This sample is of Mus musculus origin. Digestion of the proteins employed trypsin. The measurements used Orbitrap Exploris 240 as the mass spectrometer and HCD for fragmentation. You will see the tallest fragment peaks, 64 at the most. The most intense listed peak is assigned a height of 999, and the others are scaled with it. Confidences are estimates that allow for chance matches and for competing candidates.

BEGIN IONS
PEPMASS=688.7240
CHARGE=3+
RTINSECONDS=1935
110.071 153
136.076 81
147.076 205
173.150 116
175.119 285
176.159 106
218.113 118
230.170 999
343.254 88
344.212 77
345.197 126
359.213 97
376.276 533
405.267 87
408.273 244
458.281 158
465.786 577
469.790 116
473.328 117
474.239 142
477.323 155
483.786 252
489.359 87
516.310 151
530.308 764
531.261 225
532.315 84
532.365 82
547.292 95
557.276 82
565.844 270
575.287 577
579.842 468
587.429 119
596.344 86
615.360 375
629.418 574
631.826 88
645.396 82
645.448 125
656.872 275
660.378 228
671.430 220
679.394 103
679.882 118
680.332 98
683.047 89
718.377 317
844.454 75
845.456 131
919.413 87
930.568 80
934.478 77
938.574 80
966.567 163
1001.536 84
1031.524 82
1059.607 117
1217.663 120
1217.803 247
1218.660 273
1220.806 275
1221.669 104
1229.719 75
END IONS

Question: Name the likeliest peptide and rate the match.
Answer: (tmt)-K(tmt)SYEPQEDPGVK(tmt) [very high, 99%]

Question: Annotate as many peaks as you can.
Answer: whole tag (230.170), y4 (629.418), y1 (376.276), b8^2+ (718.377), b4^2+ (483.786), b4 (966.567), b1 (587.429), precursor-17^3+ (683.047), b6^2+ (596.344), b5^2+ (532.315), y3 (532.365), Y immonium (136.076), a4 (938.574)

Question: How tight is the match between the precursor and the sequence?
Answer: A theoretical m/z of 688.7242 puts the error at -0.3 ppm.

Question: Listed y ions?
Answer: y1, y3 and y4.

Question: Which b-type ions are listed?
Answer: b1, b4, b5, b6 and b8.